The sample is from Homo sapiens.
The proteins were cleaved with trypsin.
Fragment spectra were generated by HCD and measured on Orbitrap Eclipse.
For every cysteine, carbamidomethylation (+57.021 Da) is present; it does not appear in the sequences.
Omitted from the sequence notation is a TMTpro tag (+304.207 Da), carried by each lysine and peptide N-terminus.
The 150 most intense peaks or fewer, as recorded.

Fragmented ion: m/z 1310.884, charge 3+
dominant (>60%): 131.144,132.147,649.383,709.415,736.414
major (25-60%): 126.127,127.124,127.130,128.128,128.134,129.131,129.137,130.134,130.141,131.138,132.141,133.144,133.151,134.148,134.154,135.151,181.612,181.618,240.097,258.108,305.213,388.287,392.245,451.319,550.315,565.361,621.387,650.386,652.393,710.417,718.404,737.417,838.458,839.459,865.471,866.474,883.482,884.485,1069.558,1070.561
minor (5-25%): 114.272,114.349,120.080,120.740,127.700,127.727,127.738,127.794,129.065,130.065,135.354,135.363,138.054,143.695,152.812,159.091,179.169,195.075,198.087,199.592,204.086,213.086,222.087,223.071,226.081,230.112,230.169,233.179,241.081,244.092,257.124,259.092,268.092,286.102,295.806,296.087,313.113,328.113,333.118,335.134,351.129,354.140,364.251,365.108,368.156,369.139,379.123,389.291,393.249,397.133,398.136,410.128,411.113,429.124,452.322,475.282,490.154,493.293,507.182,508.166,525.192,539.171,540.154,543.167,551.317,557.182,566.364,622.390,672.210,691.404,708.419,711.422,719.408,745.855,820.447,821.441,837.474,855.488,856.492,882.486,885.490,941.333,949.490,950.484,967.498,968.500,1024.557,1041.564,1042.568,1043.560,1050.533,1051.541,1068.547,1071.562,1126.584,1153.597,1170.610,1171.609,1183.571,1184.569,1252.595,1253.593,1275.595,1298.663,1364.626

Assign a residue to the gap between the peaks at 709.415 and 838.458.
The separation is 129.043, consistent with glutamate (E) at residue mass 129.043.

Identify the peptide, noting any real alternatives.
STGVSFWTQDS[+79.9663]DENEQEQQS[+79.9663]DTEEGSNK, 0.98

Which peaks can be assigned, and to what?
mz,ion
120.08,immonium F
126.13,reporter ion
127.12,reporter ion
127.13,reporter ion
128.13,reporter ion
128.13,reporter ion
129.13,reporter ion
129.14,reporter ion
130.13,reporter ion
130.14,reporter ion
131.14,reporter ion
131.14,reporter ion
132.14,reporter ion
132.15,reporter ion
133.14,reporter ion
133.15,reporter ion
134.15,reporter ion
134.15,reporter ion
135.15,reporter ion
159.09,immonium W
230.11,int(TQ)
240.10,int(EQ-H2O)
241.08,int(EE-H2O)
244.09,int(QD)
257.12,int(QQ)
258.11,int(EQ)
259.09,int(EE)
305.21,cleaved tag
364.25,a1
392.25,b1
393.25,b1 isotope
451.32,y1
452.32,y1 isotope
475.28,b2-H2O
493.29,b2
550.32,b3
551.32,b3 isotope
565.36,y2
566.36,y2 isotope
621.39,a4
622.39,a4 isotope
649.38,b4
650.39,b4 isotope
652.39,y3
691.40,y4-H2O
708.42,a5
709.42,y4
710.42,y4 isotope
711.42,y4 2nd isotope
718.40,b5-H2O
719.41,b5-H2O isotope
736.41,b5
737.42,b5 isotope
820.45,y5-H2O
838.46,y5
839.46,y5 isotope
855.49,a6
856.49,a6 isotope
865.47,b6-H2O
866.47,b6-H2O isotope
883.48,b6
884.49,b6 isotope
885.49,b6 2nd isotope
949.49,y6-H2O
967.50,y6
968.50,y6 isotope
1041.56,a7
1042.57,a7 isotope
1050.53,y7-H2O
1051.54,y7-H2O isotope
1068.55,y7
1069.56,b7
1070.56,b7 isotope
1071.56,b7 2nd isotope
1170.61,b8
1171.61,b8 isotope
1183.57,y8
1184.57,y8 isotope
1252.60,y9-H3PO4
1253.59,y9-H3PO4 isotope
1298.66,b9